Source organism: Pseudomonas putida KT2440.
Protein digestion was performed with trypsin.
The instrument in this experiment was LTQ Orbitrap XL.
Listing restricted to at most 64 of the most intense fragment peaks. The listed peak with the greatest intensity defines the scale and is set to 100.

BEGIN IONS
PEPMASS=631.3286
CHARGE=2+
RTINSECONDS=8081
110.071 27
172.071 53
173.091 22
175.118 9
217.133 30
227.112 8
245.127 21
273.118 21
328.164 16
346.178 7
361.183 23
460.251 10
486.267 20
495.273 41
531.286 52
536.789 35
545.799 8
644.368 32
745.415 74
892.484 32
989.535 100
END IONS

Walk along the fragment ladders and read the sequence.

Precursor m/z 631.3286 at 2+ works out to 1260.643 Da neutral mass.

With water plus a proton (19.018) as the starting point, the y ladder from the C-terminus reads:
y1 175.118: +156.100 = R
y 361.183: +186.065 = a gap that may be W, or A + D, or E + G (this step gives no order)
y 460.251: +99.068 = V
y 531.286: +71.035 = A
y 644.368: +113.082 = L/I
y 745.415: +101.047 = T
y 892.484: +147.069 = F
y 989.535: +97.051 = P
Delta mass, final y ion to intact peptide (MH+): 272.11 = an unresolved gap

In the b series, reading runs from the N-terminus and begins at a proton (1.007):
b2 172.071: +171.064 = a gap that may be G + N (this step gives no order)
b3 273.118: +101.047 = T

These singly charged ions give only part of the sequence: <171.064>TPFTLAV<186.065>R. L is written for L/I.

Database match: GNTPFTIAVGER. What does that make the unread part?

171.064 = GN (calculated 171.064)
186.065 = GE (calculated 186.064)
Total: 1260.646 Da calculated, 1260.643 Da from the precursor.

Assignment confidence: 0.99
Explained peaks:
989.535	y9
745.415	y7
172.071	b2
531.286	y5
495.273	y9++
536.789	y10-H2O++
644.368	y6
892.484	y8
361.183	y3
245.127	a3
273.118	b3
486.267	y9-H2O++
328.164	internal TPF-H2O
460.251	y4
175.118	y1
545.799	y10++
346.178	internal TPF